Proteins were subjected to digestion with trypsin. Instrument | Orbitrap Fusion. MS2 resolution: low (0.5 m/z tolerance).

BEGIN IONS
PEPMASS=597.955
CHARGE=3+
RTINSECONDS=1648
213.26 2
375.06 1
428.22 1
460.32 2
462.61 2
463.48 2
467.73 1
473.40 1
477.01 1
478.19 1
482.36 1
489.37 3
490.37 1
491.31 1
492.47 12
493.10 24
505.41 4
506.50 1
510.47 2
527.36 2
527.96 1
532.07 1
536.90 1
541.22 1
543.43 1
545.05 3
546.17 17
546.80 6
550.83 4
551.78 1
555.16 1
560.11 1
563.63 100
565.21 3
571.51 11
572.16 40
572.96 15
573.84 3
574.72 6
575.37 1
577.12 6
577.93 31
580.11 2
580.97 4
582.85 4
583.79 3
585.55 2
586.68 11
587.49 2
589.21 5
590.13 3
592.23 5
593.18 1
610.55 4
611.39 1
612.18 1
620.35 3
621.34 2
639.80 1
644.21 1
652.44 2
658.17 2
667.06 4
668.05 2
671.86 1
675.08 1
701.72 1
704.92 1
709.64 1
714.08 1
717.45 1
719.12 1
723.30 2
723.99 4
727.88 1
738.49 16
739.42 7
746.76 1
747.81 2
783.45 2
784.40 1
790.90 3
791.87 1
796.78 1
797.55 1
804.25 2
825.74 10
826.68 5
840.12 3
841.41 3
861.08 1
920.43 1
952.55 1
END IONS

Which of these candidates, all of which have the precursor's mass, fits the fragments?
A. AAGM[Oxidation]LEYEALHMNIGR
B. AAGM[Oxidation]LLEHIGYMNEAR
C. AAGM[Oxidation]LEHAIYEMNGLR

Choice B (AAGM[Oxidation]LLEHIGYMNEAR). Per candidate, the matched b and y ions number 11 for A, 20 for B and 12 for C.

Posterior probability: 99%
Matched peaks:
mz,ion
577.93,b11-H2O++
546.17,y9++
586.68,b11++
825.74,y14++
667.06,y11++
505.41,b10++
610.55,y10++
620.35,y5
489.37,y4
652.44,b12++
460.32,b5
723.30,y12++
783.45,y6
784.40,y6 isotope